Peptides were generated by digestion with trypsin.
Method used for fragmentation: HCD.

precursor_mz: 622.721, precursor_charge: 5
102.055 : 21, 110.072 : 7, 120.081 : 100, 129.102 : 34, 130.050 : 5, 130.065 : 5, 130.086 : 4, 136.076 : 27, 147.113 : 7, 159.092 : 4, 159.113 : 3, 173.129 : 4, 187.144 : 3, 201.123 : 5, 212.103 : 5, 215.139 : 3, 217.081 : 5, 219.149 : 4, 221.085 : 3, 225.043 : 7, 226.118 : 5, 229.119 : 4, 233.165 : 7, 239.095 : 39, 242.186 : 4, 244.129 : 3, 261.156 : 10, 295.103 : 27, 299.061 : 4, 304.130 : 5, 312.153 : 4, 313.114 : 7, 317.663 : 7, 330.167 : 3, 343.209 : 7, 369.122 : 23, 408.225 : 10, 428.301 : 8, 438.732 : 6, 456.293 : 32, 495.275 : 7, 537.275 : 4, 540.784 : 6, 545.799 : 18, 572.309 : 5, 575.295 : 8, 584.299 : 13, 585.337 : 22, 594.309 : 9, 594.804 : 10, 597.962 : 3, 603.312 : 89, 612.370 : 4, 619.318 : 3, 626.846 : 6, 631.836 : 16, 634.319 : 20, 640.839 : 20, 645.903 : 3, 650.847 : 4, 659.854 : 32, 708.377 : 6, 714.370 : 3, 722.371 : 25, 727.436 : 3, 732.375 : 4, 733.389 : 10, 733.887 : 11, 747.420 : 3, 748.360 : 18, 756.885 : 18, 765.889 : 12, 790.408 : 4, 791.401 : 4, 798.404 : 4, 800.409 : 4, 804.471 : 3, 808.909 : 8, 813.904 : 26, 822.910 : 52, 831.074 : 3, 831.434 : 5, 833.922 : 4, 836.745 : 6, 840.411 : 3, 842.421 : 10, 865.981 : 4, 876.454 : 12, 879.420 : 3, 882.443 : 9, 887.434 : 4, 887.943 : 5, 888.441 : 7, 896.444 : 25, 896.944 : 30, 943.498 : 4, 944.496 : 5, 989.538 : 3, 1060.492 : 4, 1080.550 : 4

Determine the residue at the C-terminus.
Lysine, symbol K.

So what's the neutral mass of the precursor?
3108.569 Da, obtained as 5 × (m/z − 1.00728).

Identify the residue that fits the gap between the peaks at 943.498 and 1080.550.
gap=137.052; residue=histidine (H); residue mass=137.059

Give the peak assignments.
m/z 120.081: b2-NH3(2+)
m/z 603.312: y10(2+)
m/z 822.910: b14(2+)
m/z 129.102: y1-H2O
m/z 456.293: b4
m/z 659.854: y11(2+)
m/z 896.944: b15(2+) M+1
m/z 136.076: Imm-Y
m/z 813.904: b14-H2O(2+)
m/z 722.371: b12(2+)
m/z 896.444: b15(2+)
m/z 585.337: b5
m/z 102.055: Imm-E
m/z 634.319: y5
m/z 640.839: b11(2+)
m/z 748.360: y6
m/z 545.799: y9(2+)
m/z 756.885: b13-H2O(2+)
m/z 631.836: b11-H2O(2+)
m/z 584.299: b10(2+)
m/z 876.454: y7
m/z 765.889: b13(2+)
m/z 733.887: y12(2+) M+1
m/z 594.804: y10-NH3(2+)
m/z 261.156: y2
m/z 842.421: y21(3+)
m/z 733.389: y12(2+)
m/z 408.225: y3
m/z 594.309: y10-H2O(2+)
m/z 428.301: a4
m/z 575.295: b10-H2O(2+)
m/z 495.275: y8(2+)
m/z 343.209: b3
m/z 888.441: b15-H2O(2+) M+2
m/z 147.113: y1
m/z 110.072: Imm-H
m/z 317.663: y5(2+)
m/z 438.732: y7(2+)
m/z 540.784: b9(2+)
m/z 217.081: internal-DT
m/z 887.943: b15-H2O(2+) M+1
m/z 212.103: internal-PN
m/z 944.496: b8 M+1
m/z 201.123: internal-SI
m/z 312.153: internal-SIE-H2O
m/z 943.498: b8
m/z 650.847: y11-H2O(2+)
m/z 1080.550: b9
m/z 173.129: internal-SI-CO
m/z 790.408: y13(2+)
m/z 833.922: y14(2+)
m/z 130.086: y1-NH3
m/z 229.119: internal-LD
m/z 242.186: internal-LK
m/z 887.434: b15-H2O(2+)
m/z 989.538: y8
m/z 187.144: internal-TL-CO
m/z 215.139: internal-TL
m/z 330.167: internal-SIE
m/z 244.129: y2-NH3
m/z 597.962: b15(3+)
m/z 619.318: precursor-NH3(5+)

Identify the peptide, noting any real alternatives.
RVSIEPNFHSLYSNFLDTLKNPEFNK
Confidence: 99%

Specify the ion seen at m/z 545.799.
m/z 545.799 = y9(2+); the last 9 residues (TLKNPEFNK), charge 2+.

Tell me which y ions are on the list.
y1, y2, y3, y5, y6, y7, y8, y9, y10, y11, y12, y13, y14 and y21.